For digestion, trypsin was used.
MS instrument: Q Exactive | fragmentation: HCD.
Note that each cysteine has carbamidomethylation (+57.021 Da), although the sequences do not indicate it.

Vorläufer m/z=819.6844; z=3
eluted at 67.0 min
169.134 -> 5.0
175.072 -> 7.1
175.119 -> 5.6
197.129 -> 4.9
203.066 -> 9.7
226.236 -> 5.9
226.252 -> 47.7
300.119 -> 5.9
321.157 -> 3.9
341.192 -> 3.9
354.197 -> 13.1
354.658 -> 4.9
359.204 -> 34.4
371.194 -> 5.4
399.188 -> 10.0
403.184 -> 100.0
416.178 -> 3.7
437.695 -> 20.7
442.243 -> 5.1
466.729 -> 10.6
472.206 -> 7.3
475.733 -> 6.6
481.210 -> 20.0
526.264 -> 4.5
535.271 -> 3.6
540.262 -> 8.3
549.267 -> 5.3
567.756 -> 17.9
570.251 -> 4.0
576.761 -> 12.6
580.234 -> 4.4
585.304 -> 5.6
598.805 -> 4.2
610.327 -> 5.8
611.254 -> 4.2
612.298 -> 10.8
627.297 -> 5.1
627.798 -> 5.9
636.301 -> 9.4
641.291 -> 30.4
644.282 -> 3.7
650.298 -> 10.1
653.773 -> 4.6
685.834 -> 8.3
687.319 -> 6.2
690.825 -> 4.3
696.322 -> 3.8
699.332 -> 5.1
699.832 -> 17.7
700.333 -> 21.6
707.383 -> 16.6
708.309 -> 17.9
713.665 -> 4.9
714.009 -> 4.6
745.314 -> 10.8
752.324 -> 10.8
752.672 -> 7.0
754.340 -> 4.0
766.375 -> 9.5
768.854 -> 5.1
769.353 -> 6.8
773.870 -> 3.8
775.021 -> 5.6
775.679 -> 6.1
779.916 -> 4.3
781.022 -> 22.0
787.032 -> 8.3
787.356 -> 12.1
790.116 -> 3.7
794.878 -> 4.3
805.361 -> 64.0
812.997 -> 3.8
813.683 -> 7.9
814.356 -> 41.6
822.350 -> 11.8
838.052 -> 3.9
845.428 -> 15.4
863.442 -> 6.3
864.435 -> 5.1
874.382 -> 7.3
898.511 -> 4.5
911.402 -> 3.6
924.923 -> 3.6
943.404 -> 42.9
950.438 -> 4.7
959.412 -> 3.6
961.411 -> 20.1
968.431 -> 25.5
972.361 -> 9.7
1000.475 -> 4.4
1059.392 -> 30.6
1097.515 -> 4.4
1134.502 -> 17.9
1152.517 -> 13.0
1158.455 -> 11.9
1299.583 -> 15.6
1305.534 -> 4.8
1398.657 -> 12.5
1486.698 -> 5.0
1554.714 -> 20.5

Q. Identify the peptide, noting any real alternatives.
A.
#1 SDPVKGDDPGPSFVSS(+79.97)PPAT(+79.97)PSR, probability 98%

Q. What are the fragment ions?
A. 175.119 [y1] | 359.204 [y3] | 611.254 [y5] | 708.309 [y6] | 354.658 [y6^2+] | 805.361 [y7] | 403.184 [y7^2+] | 972.361 [y8] | 1059.392 [y9] | 1158.455 [y10] | 1305.534 [y11] | 745.314 [y13^2+] | 822.350 [y15^2+] | 203.066 [b2] | 300.119 [b3] | 399.188 [b4] | 699.332 [b7] | 814.356 [b8] | 968.431 [b10] | 1152.517 [b12] | 576.761 [b12^2+] | 1299.583 [b13] | 650.298 [b13^2+] | 1398.657 [b14] | 699.832 [b14^2+] | 959.412 [b19^2+] | 341.192 [y3-H2O] | 442.243 [y4-H3PO4] | 610.327 [y6-H3PO4] | 707.383 [y7-H3PO4] | 787.356 [y7-H2O] | 354.197 [y7-H3PO4^2+] | 874.382 [y8-H3PO4] | 437.695 [y8-H3PO4^2+] | 961.411 [y9-H3PO4] | 481.210 [y9-H3PO4^2+] | 696.322 [y13-H3PO4^2+] | 1134.502 [b12-H2O] | 567.756 [b12-H2O^2+] | 641.291 [b13-H2O^2+] | 690.825 [b14-H2O^2+] | 1554.714 [b16-H3PO4] | 175.072 [a2] | 371.194 [a4] | 787.032 [parent-H3PO4^3+] | 813.683 [parent-H2O^3+] | 169.134 [int. PV-CO] | 197.129 [int. PV] | 416.178 [int. KGDD] | 585.304 [int. PGPSFV] | 612.298 [int. PVKGDD] | 700.333 [b14^2+ M+1]

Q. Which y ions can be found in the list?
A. y1, y3, y5, y6, y7, y8, y9, y10, y11, y13 and y15.